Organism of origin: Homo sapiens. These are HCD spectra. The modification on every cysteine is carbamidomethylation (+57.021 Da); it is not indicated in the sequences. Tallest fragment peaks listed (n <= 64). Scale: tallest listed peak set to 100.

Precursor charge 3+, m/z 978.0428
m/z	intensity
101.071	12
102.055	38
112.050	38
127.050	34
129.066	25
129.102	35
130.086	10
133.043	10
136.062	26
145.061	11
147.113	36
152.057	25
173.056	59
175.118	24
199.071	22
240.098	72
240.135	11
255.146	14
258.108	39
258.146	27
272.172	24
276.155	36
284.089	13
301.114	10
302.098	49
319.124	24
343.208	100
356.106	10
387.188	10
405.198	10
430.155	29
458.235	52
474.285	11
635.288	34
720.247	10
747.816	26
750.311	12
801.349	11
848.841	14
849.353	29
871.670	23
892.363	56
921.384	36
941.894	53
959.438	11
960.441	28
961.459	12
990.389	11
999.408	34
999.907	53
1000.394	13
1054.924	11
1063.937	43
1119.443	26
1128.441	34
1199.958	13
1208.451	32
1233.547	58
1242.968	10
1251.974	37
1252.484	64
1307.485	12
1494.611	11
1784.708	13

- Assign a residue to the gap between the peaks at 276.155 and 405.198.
  The spacing of 129.043 matches glutamate (E), whose residue mass is 129.043.

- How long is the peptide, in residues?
  It contains 25 residues.

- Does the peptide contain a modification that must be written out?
  No, there is none to report.

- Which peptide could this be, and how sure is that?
  GDEQSCEEDVSSDTCPKEEDTEEEK [very strong, 99%]

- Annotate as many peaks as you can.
  101.071 imm(Q), 102.055 imm(E), 129.102 y1-H2O, 130.086 y1-NH3, 133.043 imm(C(cam)), 145.061 a2, 147.113 y1, 173.056 b2, 240.098 int. EQ-H2O, 258.108 int. EQ, 258.146 y2-H2O, 276.155 y2, 284.089 b3-H2O, 302.098 b3, 387.188 y3-H2O, 405.198 y3, 430.155 b4, 635.288 y5, 747.816 y12(2+), 750.311 y6, 848.841 y14(2+), 892.363 y15(2+), 941.894 y16(2+), 990.389 y8-H2O, 999.408 y17(2+), 999.907 y17(2+) M+1, 1054.924 y18-H2O(2+), 1063.937 y18(2+), 1119.443 y19-H2O(2+), 1128.441 y19(2+), 1208.451 y20(2+), 1233.547 y10, 1242.968 y21-H2O(2+), 1251.974 y21(2+), 1252.484 y21(2+) M+1, 1307.485 y22-NH3(2+), 1494.611 y12

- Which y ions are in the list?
  y1, y2, y3, y5, y6, y10, y12, y14, y15, y16, y17, y18, y19, y20 and y21.

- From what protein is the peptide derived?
  BLOC-2 complex member HPS5 (HPS5, Q9UPZ3), residues 574 to 598.